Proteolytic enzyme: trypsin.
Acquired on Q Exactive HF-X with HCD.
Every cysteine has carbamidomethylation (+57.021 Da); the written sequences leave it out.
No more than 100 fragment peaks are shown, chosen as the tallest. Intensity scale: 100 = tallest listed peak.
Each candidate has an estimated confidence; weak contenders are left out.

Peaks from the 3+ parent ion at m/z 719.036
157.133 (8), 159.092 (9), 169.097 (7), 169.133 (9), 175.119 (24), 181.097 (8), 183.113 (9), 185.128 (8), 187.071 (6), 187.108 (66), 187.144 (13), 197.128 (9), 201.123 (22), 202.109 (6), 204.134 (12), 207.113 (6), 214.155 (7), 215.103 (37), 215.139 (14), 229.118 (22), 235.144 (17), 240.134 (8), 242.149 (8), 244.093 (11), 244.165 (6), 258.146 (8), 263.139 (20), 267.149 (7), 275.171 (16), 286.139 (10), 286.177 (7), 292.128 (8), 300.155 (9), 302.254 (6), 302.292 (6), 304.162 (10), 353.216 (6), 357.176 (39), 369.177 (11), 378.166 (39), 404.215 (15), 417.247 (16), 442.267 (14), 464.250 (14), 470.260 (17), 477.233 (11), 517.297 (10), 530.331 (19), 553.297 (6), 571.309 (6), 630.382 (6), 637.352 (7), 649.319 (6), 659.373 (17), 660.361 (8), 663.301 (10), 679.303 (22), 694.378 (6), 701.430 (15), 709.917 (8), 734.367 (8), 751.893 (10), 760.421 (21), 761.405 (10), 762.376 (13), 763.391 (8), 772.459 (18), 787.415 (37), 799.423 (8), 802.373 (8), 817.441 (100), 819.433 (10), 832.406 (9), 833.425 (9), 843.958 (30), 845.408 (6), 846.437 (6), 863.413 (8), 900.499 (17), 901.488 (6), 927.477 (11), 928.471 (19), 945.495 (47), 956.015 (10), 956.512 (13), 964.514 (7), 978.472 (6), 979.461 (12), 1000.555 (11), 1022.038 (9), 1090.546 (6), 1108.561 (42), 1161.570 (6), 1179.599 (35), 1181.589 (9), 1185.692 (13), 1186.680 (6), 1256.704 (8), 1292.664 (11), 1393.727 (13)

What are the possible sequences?
DVYVEGVTLAYQGTELLER (confident, 99%)

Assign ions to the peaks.
157.133,internal LA-CO
175.119,y_1
183.113,internal VT-H2O
185.128,internal LA
187.071,internal EG
187.108,a_2
187.144,internal TL-CO
197.128,internal TL-H2O
201.123,internal VT
215.103,b_2
215.139,internal TL
235.144,internal VY-CO
240.134,internal GVT-H2O
258.146,internal GVT
263.139,internal VY
286.139,internal VEG
286.177,internal TLA
292.128,internal YQ
304.162,y_2
378.166,b_3
417.247,y_3
464.250,y_8-H2O++
477.233,b_4
530.331,y_4
659.373,y_5
663.301,b_6
734.367,a_7
760.421,y_6
762.376,b_7
799.423,y_7-H2O
817.441,y_7
845.408,b_8-H2O
863.413,b_8
928.471,y_8-NH3
945.495,y_8
1090.546,y_9-H2O
1108.561,y_9
1179.599,y_10
1393.727,y_12
Probable co-eluting peptide: LDQLIADMAGKDIAALIEAGK/3 at m/z 719.39, with y_2 204.134, b_2 229.118, y_3 275.171, b_3 357.176, y_4 404.215, b_4 470.260, y_5 517.297, y_6 630.382, y_8 772.459